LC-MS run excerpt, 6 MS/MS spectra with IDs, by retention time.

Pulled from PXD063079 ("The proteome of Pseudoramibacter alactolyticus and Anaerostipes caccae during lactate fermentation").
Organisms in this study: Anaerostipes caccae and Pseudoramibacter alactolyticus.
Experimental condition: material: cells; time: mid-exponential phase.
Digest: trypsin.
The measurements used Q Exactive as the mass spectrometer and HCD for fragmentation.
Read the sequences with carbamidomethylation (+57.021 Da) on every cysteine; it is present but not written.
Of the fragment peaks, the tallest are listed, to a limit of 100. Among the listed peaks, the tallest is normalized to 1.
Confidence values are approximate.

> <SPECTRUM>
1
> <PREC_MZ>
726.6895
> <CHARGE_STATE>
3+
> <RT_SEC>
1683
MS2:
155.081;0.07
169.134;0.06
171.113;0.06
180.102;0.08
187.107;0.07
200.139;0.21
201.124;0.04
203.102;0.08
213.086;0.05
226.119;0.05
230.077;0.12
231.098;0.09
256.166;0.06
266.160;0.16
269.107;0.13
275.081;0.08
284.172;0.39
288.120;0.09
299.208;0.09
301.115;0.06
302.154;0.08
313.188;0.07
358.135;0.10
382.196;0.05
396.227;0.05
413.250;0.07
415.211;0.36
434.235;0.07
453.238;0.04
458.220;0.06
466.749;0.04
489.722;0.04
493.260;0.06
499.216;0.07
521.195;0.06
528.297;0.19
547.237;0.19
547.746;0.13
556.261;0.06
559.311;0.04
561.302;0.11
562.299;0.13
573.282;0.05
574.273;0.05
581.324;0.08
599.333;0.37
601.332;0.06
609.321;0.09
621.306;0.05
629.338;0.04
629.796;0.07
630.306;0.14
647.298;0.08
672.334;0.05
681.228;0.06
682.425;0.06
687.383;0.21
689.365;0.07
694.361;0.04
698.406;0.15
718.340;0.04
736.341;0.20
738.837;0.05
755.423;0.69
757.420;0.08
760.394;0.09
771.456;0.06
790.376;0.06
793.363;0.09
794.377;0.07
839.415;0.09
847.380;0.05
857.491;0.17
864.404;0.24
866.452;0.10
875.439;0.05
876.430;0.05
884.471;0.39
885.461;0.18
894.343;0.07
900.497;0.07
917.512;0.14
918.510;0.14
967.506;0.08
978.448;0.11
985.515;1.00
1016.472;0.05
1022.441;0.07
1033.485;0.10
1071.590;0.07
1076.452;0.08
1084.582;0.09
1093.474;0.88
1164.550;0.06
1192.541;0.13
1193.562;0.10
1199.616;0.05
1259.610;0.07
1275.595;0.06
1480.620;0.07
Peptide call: AKVNCYGANDVTEGVAIMHK via the M+1 peak (prob. 0.99)
Chemical formula: C92H149N27O30S2
Source protein: GGGtGRT protein (ANACAC_01373, B0MCT1)
Residues the ladder does not order: A1-K2, H19-K20
Fragment assignments: y2 +HK = 284.172 | y3 +M = 415.211 | y4 +I = 528.297 | y5 +A = 599.333 | y6 +V = 698.406 | y7 +G = 755.423 | y8 +E = 884.471 | y9 +T = 985.515 | y9(2+) = 493.260 | y10 +V = 1084.582 | y11 +D = 1199.616 | b2 +AK = 200.139 | b3 +V = 299.208 | b4 +N = 413.250 | b5 +C = 573.282 | b6 +Y = 736.341 | b7 +G = 793.363 | b8 +A = 864.404 | b9 +N = 978.448 | b9(2+) = 489.722 | b10 +D = 1093.474 | b10(2+) = 547.237 | b11 +V = 1192.541 | b12(2+) +T = 647.298 | y2-18 = 266.160 | y8-18 = 866.452 | y9-18 = 967.506 | y15-17(2+) = 794.377 | b4-17 = 396.227 | b6-18 = 718.340 | b8-17 = 847.380 | b10-17 = 1076.452 | a11 = 1164.550 | internal VA = 171.113 | internal VT = 201.124 | internal TE-28 = 203.102 | internal TE-18 = 213.086 | internal ND = 230.077 | internal TE = 231.098 | internal MH = 269.107 | internal NC = 275.081 | internal TEG = 288.120 | internal AND = 301.115 | internal GAND = 358.135

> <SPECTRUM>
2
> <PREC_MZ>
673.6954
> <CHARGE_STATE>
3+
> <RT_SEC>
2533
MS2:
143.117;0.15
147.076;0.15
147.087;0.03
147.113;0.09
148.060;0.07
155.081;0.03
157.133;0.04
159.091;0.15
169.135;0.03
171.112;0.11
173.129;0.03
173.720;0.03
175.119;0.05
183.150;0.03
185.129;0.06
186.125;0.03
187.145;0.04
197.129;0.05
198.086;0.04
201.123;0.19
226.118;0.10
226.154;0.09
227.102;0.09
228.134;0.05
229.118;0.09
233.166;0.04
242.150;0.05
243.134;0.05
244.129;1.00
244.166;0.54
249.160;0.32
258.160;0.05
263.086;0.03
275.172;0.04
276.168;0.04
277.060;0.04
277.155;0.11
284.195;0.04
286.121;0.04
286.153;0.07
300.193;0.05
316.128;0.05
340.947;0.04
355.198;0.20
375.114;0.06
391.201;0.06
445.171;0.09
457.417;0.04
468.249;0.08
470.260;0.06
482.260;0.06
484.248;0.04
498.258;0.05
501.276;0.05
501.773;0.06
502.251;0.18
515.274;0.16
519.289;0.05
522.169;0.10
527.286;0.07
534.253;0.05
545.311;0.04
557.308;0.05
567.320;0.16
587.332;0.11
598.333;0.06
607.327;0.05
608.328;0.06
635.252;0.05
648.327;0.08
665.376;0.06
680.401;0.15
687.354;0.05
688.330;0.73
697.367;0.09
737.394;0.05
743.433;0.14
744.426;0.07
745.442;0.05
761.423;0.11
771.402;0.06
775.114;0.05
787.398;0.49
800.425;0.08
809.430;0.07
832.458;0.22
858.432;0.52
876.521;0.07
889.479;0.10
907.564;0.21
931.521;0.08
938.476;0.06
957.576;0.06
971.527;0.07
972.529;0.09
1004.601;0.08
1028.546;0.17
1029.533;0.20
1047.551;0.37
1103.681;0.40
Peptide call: YLNKELAGTGLAVWEEPK via the M+1 peak (prob. 0.99)
Chemical formula: C93H144N22O28
Source protein: Aminotransferase (ANACAC_01902, B0MEA7)
Residues the ladder does not order: Y1-L2
Fragment assignments: y1 +K = 147.113 | y2 +P = 244.166 | y4 +EE = 502.251 | y5 +W = 688.330 | y6 +V = 787.398 | y7 +A = 858.432 | y8 +L = 971.527 | y9 +G = 1028.546 | b2 +YL = 277.155 | b3 +N = 391.201 | b4 +K = 519.289 | b5 +E = 648.327 | b6 +L = 761.423 | b7 +A = 832.458 | b8 +G = 889.479 | b10 +TG = 1047.551 | y2-18 = 226.154 | y3-18 = 355.198 | y4-18 = 484.248 | b4-18 = 501.276 | b9-18 = 972.529 | b10-18 = 1029.533 | b10-18(2+) = 515.274 | b12-18(2+) = 607.327 | a2 = 249.160 | internal GL-28 = 143.117 | internal LA-28 = 157.133 | internal GL = 171.112 | internal LA = 185.129 | internal EP = 227.102 | internal LN = 228.134 | internal LAG = 242.150 | internal EL = 243.134 | internal VW-28 = 258.160 | internal LAV = 284.195 | internal VW = 286.153 | internal WE = 316.128 | internal WEE = 445.171 | W immonium = 159.091

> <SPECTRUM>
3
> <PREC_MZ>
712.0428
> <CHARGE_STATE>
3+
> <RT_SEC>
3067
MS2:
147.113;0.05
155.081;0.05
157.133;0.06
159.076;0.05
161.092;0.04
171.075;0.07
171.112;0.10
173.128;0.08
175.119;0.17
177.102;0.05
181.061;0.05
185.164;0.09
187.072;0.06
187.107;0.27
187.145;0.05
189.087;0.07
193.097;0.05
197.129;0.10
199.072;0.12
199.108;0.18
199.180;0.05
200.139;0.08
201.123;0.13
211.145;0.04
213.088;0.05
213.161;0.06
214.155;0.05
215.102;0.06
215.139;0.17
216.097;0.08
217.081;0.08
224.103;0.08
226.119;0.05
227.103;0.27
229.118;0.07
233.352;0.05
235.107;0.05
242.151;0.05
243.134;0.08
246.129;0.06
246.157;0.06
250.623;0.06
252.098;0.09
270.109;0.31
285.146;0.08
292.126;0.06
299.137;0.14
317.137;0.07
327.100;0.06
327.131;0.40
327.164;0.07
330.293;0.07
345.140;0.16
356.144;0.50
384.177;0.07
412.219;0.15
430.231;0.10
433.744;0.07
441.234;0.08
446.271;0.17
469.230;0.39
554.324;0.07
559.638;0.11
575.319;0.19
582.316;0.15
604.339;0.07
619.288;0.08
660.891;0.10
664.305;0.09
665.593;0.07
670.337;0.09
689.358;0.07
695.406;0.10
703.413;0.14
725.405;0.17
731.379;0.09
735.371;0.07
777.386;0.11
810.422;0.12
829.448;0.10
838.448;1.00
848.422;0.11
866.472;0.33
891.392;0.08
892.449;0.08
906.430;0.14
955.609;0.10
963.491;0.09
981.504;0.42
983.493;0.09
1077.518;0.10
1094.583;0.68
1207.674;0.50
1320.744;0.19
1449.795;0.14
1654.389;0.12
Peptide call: ESAGIPEEILLDYKETAVR via the M+1 peak (prob. 0.99)
Chemical formula: C94H153N23O33
Source protein: Putative tRNA (cytidine(34)-2'-O)-methyltransferase (ANACAC_02009, B0MEL4)
Residues the ladder does not order: E1-S2, A3-G4, P6-E7, T16-V18
Fragment assignments: y1 +R = 175.119 | y4 +TAV = 446.271 | y5 +E = 575.319 | y6 +K = 703.413 | y7 +Y = 866.472 | y7(2+) = 433.744 | y8 +D = 981.504 | y9 +L = 1094.583 | y10 +L = 1207.674 | y10(2+) = 604.339 | y11 +I = 1320.744 | y11(2+) = 660.891 | y12 +E = 1449.795 | y12(2+) = 725.405 | y14(2+) +PE = 838.448 | b2 +ES = 217.081 | b4 +AG = 345.140 | y8-18 = 963.491 | y14-18(2+) = 829.448 | b2-18 = 199.072 | b3-18 = 270.109 | b4-18 = 327.131 | a2 = 189.087 | internal SA = 159.076 | internal GI = 171.112 | internal PE-28 = 199.108 | internal LD-28 = 201.123 | internal IP = 211.145 | internal EI-28 = 215.139 | internal SAG = 216.097 | internal PE = 227.103 | internal LD = 229.118 | internal AGI = 242.151 | internal EI = 243.134 | internal PEE = 356.144 | internal KETA = 430.231 | internal IPEE = 469.230 | internal PEEIL = 582.316

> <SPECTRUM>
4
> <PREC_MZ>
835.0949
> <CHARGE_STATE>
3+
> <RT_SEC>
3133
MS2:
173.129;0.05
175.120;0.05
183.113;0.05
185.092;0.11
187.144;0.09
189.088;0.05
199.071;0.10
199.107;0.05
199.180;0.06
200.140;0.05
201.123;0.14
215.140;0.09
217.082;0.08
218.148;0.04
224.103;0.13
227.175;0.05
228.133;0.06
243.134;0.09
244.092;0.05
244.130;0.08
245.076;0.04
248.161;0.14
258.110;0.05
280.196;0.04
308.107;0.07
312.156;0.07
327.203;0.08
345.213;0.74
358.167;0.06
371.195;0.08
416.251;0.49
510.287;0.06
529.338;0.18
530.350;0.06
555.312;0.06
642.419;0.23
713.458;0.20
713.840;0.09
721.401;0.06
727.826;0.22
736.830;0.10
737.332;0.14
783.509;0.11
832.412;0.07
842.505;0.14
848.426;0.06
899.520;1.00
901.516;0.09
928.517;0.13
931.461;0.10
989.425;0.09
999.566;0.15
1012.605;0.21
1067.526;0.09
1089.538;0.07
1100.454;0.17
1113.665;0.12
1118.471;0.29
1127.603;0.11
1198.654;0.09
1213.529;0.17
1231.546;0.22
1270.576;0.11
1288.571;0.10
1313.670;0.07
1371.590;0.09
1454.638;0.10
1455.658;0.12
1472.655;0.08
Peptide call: ESLETYHEELGTTLGEALLAPTK via the M+1 peak (prob. 0.99)
Chemical formula: C110H176N26O40
Source protein: Phosphoribosylformylglycinamidine cyclo-ligase (purM, B0MGP9)
Residues the ladder does not order: E1-S2, L3-E8, T22-K23
Fragment assignments: y2 +TK = 248.161 | y3 +P = 345.213 | y4 +A = 416.251 | y5 +L = 529.338 | y6 +L = 642.419 | y7 +A = 713.458 | y8 +E = 842.505 | y9 +G = 899.520 | y10 +L = 1012.605 | y11 +T = 1113.665 | b2 +ES = 217.082 | b8 = 989.425 | b9 +E = 1118.471 | b10 +L = 1231.546 | b11 +G = 1288.571 | y3-18 = 327.203 | b2-18 = 199.071 | b3-18 = 312.156 | b9-18 = 1100.454 | b10-18 = 1213.529 | b13-18 = 1472.655 | b13-18(2+) = 736.830 | a2 = 189.088 | internal SL-28 = 173.129 | internal SL-18 = 183.113 | internal TL-28 = 187.144 | internal PT = 199.107 | internal LL-28 = 199.180 | internal SL = 201.123 | internal TL = 215.140 | internal LL = 227.175 | internal LE = 243.134 | internal GEA = 258.110 | internal LGEA = 371.195 | b13-18(2+)+i = 737.332

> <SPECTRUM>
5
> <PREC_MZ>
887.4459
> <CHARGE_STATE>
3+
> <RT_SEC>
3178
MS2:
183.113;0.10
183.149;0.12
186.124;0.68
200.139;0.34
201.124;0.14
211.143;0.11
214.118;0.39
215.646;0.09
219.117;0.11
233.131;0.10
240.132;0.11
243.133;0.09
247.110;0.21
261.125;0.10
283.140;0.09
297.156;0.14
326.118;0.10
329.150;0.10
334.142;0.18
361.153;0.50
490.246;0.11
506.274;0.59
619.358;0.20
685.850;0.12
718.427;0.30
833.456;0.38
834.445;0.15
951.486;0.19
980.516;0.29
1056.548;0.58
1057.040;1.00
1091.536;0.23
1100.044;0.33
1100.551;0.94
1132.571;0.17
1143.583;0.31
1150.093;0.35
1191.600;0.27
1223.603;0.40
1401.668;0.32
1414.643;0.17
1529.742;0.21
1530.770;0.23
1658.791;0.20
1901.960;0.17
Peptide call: NVM[Oxidation]VSPLSGVEKEEYFDVLPYAR via the M+2 peak (prob. 0.99)
Chemical formula: C120H184N28O38S
Source protein: Nitrite/sulfite reductase ferredoxin domain protein (ANACAC_01736, B0MDU3)
Residues the ladder does not order: N1-V2, P6-L7, S8-V10, P20-R23
Fragment assignments: y4 = 506.274 | y5 +L = 619.358 | y6 +V = 718.427 | y7 +D = 833.456 | y8 +F = 980.516 | y9 +Y = 1143.583 | y11 +EE = 1401.668 | y12 +K = 1529.742 | y13 +E = 1658.791 | y16 +SGV = 1901.960 | y16(2+) = 951.486 | y18(2+) +PL = 1056.548 | y19(2+) +S = 1100.044 | b2 +NV = 214.118 | b3 +M[Oxidation] = 361.153 | y19-17(2+) = 1091.536 | b3-64 = 297.156 | a2 = 186.124 | internal LS-18 = 183.113 | internal PL-28 = 183.149 | internal LS = 201.124 | internal PL = 211.143 | internal VM[Oxidation]-28 = 219.117 | internal VM[Oxidation] = 247.110 | internal PY = 261.125 | internal M[Oxidation]VS = 334.142 | y18(2+)+i = 1057.040 | y19(2+)+i = 1100.551

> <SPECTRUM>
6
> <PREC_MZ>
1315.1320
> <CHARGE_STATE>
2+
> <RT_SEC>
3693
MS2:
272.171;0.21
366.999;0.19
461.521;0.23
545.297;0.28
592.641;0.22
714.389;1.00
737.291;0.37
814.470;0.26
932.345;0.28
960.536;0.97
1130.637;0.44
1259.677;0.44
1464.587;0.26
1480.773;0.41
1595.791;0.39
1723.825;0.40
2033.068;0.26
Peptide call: SVTIDELM[Oxidation]EDGYEAVFVGSGAGLPR via the M+1 peak (prob. 0.90)
Chemical formula: C114H178N28O41S
Source protein: Glutamate synthase (NADPH), homotetrameric (gltA, B0MGB5)
Residues the ladder does not order: S1-M8, E9-Y12, A14-V15, F16-V17, G18-L23, P24-R25
Fragment assignments: y2 +PR = 272.171 | y8 = 714.389 | y10 +FV = 960.536 | y12 +AV = 1130.637 | y13 +E = 1259.677 | y17 = 1723.825